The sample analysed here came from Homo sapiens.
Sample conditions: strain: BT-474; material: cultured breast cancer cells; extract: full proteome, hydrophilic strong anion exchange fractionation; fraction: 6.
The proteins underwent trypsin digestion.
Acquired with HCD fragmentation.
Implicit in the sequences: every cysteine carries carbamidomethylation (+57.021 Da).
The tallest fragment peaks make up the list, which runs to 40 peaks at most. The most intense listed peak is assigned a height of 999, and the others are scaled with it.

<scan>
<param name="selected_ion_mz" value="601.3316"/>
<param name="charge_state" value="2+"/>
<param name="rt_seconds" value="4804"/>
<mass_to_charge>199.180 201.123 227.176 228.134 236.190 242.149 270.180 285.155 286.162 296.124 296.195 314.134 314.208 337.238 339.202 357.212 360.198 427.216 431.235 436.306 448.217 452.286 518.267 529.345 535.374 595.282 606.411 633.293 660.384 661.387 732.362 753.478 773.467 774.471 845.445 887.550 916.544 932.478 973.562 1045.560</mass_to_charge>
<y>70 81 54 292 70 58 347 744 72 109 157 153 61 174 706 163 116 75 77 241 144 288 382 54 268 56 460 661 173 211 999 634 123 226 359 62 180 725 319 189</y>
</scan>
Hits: {"(+43.01)-LLSLVDSAGQR": "almost certain"}
PTMs: carbamylation on the N-terminus
Precursor error: +2.0 ppm
Share of listed intensity explained: 51%
Backbone bonds with an ion: 8 of 10
Species: Homo sapiens
Measured neutral mass: 1200.649 Da
Residues the ladder does not order: G9-R11
Ion assignments:
201.123,LS internal
270.180,b2
296.195,LSL-H2O internal
314.208,LSL internal
339.202,b3-H2O
357.212,b3
360.198,y3
431.235,y4
452.286,b4-H2O
518.267,y5
633.293,y6
732.362,y7
845.445,y8
932.478,y9
1045.560,y10